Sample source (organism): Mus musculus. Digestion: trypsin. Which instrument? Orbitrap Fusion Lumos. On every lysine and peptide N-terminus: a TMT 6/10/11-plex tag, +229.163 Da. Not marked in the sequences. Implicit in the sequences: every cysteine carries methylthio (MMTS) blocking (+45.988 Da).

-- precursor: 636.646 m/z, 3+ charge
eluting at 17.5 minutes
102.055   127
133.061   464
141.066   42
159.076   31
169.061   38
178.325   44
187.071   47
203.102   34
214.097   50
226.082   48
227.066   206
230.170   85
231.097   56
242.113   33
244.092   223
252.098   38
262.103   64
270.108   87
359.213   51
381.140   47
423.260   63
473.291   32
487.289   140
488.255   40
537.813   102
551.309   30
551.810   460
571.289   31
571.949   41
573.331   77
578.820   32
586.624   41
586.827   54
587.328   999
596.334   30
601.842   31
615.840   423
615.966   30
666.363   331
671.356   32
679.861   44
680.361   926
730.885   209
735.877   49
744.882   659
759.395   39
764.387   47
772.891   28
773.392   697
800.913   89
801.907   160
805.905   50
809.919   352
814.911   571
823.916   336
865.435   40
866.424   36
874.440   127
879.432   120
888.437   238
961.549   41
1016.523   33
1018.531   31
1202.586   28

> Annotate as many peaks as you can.
102.055: imm E; 133.061: y1; 141.066: int. GT-18; 159.076: int. GT; 169.061: int. GE-18; 187.071: int. GE; 203.102: int. TE-28; 230.170: tag ion; 231.097: int. TE; 244.092: y2-18; 262.103: y2; 359.213: b1; 423.260: b3^2; 487.289: b4^2; 488.255: b2; 551.810: b5^2; 578.820: b6-17^2; 587.328: b6^2; 615.840: b7^2; 671.356: b8-18^2; 680.361: b8^2; 735.877: b9-18^2; 744.882: b9^2; 764.387: b10-18^2; 773.392: b10^2; 814.911: b11-18^2; 823.916: b11^2; 879.432: b12-18^2; 888.437: b12^2

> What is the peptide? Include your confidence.
EEKQEAGEEGTEN
Reliability: 0.99
Could also be: none in contention

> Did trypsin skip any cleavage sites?
missed=1; after K3.

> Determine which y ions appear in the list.
y1 and y2.

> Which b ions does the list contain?
b1, b2, b3, b4, b5, b6, b7, b8, b9, b10, b11 and b12.